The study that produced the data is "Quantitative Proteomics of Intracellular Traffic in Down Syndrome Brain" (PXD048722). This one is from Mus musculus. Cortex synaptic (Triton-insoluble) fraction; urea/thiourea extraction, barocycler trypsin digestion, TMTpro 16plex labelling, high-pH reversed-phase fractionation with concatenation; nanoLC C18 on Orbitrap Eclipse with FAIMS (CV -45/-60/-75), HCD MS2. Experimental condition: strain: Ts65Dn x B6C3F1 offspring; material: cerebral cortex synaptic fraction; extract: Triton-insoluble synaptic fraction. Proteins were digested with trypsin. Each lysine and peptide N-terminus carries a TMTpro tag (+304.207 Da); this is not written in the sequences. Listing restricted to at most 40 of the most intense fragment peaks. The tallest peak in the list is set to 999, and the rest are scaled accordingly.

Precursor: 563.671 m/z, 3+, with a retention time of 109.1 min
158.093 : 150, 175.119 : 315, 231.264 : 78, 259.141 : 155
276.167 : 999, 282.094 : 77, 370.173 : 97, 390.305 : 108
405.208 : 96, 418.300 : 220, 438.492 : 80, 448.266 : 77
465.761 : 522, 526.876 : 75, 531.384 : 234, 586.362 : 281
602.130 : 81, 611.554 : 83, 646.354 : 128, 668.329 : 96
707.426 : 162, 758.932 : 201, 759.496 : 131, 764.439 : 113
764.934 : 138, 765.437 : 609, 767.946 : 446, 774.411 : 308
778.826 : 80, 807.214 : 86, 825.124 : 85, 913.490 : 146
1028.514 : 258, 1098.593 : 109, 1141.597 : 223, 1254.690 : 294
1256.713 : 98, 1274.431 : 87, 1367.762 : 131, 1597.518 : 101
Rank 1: LLLDRGAQIETR, 99%
Elemental formula: C67[13C]7H130N20[15N]2O22 | Calculated mass: 1687.9906 Da | Intensity explained: 61% | Bonds covered: 9 of 11 | From protein: Ankyrin-1 (Ank1, Q02357)
Explained peaks: 158.093 y1-NH3+, 175.119 y1+, 259.141 y2-NH3+, 276.167 y2+, 390.305 a1+, 405.208 y3+, 418.300 b1+, 465.761 y8++, 531.384 b2+, 586.362 b8++, 646.354 y5+, 707.426 b10++, 759.496 b4+, 774.411 y7+, 913.490 y8-NH3+, 1028.514 y9-NH3+, 1141.597 y10-NH3+, 1254.690 y11-NH3+